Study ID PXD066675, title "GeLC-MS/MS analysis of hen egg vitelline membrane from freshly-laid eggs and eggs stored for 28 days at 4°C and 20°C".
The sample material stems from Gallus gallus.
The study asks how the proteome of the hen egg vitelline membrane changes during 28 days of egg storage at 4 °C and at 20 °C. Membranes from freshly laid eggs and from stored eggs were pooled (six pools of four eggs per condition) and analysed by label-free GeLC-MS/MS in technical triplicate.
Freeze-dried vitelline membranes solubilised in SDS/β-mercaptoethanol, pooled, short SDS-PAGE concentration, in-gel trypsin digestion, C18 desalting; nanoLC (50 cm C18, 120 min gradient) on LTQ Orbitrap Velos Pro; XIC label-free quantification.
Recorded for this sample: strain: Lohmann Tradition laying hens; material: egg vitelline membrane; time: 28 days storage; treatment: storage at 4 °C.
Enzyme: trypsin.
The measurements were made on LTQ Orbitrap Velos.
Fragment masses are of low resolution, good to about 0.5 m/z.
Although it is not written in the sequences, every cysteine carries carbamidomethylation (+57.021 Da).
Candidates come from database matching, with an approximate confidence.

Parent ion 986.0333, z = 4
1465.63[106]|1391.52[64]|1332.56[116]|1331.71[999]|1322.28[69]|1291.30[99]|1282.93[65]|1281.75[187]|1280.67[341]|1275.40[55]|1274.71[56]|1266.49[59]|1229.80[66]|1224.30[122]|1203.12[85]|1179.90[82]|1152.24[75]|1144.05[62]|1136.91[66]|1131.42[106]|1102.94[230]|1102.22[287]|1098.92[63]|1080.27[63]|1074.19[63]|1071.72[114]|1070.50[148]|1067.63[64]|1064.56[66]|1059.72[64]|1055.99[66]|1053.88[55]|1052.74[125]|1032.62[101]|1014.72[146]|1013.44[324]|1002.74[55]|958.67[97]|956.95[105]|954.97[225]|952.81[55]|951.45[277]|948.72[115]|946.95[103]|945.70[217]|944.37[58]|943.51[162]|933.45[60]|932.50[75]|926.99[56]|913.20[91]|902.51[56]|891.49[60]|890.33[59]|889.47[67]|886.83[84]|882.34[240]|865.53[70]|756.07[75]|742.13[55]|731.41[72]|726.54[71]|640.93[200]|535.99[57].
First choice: SIDTVIKVPGVTLYYQGLRVPFTLPLGPSSSSYETR
Confidence: strong, 90%
Other contenders: -
PTMs: none
Calculated mass: 3940.0986 Da
Precursor mass error: +1.4 ppm
Cleavages seen: 9 of 35
Organism: Gallus gallus
Order not shown by the fragments: S1-Q16, G17-R19, P21-F22, P25-L26, P28-Y33, E34-R36
Fragment annotation:
| m/z | ion |
|---|---|
| 535.99 | y10++ |
| 640.93 | y12++ |
| 889.47 | b16++ |
| 1013.44 | y9 |
| 1052.74 | b19++ |
| 1070.50 | y10 |
| 1102.22 | b20++ |
| 1179.90 | b33+++ |
| 1224.30 | b22++ |
| 1274.71 | b23++ |
| 1280.67 | y12 |
| 1281.75 | y12 13C |
| 1331.71 | b24++ |